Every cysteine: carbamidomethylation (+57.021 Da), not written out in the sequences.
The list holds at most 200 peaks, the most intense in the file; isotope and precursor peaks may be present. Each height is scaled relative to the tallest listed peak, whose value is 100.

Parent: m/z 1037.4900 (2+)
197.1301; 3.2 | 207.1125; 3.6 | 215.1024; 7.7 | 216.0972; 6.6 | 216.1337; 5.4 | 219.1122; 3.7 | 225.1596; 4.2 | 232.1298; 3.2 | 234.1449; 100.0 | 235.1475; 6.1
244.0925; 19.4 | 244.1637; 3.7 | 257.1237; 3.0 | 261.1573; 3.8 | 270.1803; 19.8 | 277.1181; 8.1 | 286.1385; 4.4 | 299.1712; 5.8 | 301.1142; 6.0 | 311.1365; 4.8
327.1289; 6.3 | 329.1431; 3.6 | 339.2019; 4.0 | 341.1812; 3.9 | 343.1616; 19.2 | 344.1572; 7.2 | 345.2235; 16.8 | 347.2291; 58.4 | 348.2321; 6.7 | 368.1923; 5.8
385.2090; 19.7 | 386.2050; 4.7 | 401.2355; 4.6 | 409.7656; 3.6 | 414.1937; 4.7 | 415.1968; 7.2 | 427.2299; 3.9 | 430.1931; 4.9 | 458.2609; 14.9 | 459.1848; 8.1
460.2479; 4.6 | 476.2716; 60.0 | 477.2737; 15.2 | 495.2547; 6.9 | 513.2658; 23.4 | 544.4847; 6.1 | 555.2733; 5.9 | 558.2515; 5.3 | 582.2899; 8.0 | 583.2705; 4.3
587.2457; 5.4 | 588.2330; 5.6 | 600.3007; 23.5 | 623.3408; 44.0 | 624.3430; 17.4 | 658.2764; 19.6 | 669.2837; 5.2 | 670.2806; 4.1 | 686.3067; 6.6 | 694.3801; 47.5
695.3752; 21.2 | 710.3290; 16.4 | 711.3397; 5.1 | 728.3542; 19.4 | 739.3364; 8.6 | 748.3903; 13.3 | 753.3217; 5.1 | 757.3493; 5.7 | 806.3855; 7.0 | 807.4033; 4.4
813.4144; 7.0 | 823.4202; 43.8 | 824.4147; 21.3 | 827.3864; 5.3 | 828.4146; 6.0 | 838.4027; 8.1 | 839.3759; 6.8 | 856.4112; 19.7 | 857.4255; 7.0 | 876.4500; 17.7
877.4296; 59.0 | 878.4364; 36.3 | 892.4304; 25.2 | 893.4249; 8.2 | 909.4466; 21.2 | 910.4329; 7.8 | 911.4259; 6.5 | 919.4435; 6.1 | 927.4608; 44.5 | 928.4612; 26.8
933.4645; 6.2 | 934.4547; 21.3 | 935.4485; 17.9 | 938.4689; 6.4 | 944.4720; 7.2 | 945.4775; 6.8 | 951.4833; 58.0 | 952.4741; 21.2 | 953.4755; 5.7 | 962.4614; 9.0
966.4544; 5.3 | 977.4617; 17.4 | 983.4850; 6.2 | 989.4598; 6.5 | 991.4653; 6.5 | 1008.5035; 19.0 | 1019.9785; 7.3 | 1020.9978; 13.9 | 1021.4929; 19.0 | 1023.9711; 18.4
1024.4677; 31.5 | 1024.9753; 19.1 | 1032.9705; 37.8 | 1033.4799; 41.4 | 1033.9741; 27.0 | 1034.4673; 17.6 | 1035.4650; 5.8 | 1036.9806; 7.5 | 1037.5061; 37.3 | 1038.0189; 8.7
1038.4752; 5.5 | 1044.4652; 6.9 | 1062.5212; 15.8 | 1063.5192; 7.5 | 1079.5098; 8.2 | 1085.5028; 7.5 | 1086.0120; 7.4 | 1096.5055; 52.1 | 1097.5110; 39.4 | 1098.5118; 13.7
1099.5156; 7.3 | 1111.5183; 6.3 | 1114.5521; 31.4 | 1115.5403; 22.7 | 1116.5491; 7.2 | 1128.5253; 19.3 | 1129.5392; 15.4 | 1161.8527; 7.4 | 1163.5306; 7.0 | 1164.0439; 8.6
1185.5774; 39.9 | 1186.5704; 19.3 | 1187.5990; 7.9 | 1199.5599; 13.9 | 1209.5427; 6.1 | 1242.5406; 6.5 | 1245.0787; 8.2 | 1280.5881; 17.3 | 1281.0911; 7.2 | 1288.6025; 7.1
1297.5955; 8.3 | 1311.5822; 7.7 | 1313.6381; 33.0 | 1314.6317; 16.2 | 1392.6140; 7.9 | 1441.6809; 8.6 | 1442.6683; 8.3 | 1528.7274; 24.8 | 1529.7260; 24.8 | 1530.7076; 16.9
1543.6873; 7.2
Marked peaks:
y_2	234.14
y_3	347.23
y_4	476.27
y_5	623.34
y_6	694.38
y_7	823.42
y_8	951.48
y_9	1114.55
y_10	1185.58
y_11	1313.64
y_13	1528.73
y_2-18	216.13
y_4-18	458.26
y_8-18	933.46
y_8-17	934.45
internal-QEA-18	311.14
internal-QEA	329.14
internal-SQQ	344.16
internal-SQQA	415.20
y_2+i	235.15
y_3+i	348.23
y_4+i	477.27
y_5+i	624.34
y_10+i	1186.57
y_11+i	1314.63
y_13+i	1529.73
Peptide matches:
* [+43.0058]-TTVSNSQQAYQEAFEISK [99%]
Modified residues: carbamylation on the N-terminus | Explained intensity: 31% | Bonds covered: 11 of 17 | Species: Homo sapiens | Neutral mass: 2072.965 Da

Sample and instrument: In terms of species, the sample is from Homo sapiens. Conditions of this sample: material: exosomes (extracellular vesicles) from AML blasts; clinical group: acute myeloid leukemia; method: LC-MS/MS, Q Exactive. Fragmented by HCD.